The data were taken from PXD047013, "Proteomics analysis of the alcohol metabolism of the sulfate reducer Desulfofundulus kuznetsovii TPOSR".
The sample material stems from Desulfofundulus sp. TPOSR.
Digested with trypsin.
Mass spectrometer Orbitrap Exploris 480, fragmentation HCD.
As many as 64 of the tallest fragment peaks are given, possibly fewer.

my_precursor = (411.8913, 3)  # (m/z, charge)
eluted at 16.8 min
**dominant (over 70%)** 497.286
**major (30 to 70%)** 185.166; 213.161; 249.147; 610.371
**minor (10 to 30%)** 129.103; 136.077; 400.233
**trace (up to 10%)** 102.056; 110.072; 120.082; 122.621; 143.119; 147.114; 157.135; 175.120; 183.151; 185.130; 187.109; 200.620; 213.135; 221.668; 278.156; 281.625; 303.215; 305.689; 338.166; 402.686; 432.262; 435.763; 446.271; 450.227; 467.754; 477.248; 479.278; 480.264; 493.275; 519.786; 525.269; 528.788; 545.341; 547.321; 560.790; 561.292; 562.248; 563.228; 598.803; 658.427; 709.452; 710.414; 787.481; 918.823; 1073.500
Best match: LADM[+15.9949]ELLEKR
ID confidence: 0.90
Not ruled out: none
Modified residues: oxidation on M4 | Formula: C52H92N14O18S | Calculated mass: 1232.6435 Da | Bond coverage: 9 of 9 | Protein: Ribosome-binding ATPase YchF (ychF, A0A1M6IJ80) | Neutral mass: 1232.652 Da | Residues the ladder does not order: none
Fragment matches: immonium E at 102.056, a2 at 157.135, y1 at 175.120, b2 at 185.130, y2 at 303.215, y3 at 432.262, y7++ at 467.754, y8-CH4SO++ at 493.275, y8++ at 525.269, y9-CH4SO++ at 528.788, y4 at 545.341, y9++ at 560.790, y9++ 13C at 561.292, y5 at 658.427, y6 at 787.481